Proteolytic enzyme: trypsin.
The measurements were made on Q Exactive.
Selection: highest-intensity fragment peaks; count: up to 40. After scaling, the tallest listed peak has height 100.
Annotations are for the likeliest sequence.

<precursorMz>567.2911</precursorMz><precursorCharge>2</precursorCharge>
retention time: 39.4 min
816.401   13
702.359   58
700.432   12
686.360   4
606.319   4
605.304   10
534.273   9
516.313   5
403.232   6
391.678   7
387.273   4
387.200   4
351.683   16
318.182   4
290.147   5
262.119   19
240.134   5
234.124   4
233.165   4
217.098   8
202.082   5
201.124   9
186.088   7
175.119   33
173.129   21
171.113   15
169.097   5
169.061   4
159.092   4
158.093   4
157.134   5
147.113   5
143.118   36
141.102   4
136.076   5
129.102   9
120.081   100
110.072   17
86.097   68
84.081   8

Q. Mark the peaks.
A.
m/z 175.119: y1
m/z 290.147: y2
m/z 403.232: y3
m/z 534.273: y4
m/z 605.304: y5
m/z 702.359: y6
m/z 351.683: y6(2+)
m/z 816.401: y7
m/z 171.113: b2
m/z 318.182: b3
m/z 158.093: y1-17
m/z 143.118: a2
m/z 141.102: int(PA-28)
m/z 169.097: int(PA)
m/z 234.124: int(FN-28)
m/z 262.119: int(FN)
m/z 86.097: L/I immonium
m/z 120.081: F immonium

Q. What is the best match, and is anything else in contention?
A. GLFNPAMLDR
Confidence: 99%

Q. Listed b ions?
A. b2 and b3.